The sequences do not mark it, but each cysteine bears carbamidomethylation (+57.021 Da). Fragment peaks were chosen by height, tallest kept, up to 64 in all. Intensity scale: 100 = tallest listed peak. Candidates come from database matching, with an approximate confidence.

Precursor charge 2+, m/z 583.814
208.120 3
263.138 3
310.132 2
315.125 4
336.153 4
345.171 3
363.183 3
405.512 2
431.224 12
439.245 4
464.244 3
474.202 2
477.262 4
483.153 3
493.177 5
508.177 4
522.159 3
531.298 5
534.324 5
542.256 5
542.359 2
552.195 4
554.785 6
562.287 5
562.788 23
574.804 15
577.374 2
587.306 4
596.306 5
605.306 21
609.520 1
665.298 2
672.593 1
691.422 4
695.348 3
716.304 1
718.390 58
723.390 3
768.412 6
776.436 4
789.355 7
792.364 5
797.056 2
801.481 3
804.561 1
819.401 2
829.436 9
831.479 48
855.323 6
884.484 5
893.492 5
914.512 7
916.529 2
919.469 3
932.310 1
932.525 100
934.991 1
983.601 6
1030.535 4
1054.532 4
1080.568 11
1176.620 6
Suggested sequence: SFTLLELSEK
Estimated confidence: very high, 99%
Theoretical neutral mass: 1165.6231 Da
Bond coverage: 5 of 9
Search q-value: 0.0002
Protein's organism: Periconia digitata
Measured neutral mass: 1165.613 Da
Order taken from the database: S1-F2, E6-L7, S8-K10
Peaks accounted for:
b3: 336.153
y3-H2O: 345.171
y3: 363.183
b4-H2O: 431.224
y9-H2O++: 531.298
p-H2O++: 574.804
y5-H2O: 587.306
y5: 605.306
y6: 718.390
y7: 831.479
y8-H2O: 914.512
y8: 932.525

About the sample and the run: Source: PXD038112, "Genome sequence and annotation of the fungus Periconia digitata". Sample: Periconia digitata. Sample conditions: strain: Y3 (CNCM I-4278); material: mycelium. The peptides result from digestion with trypsin. Recorded on timsTOF Pro.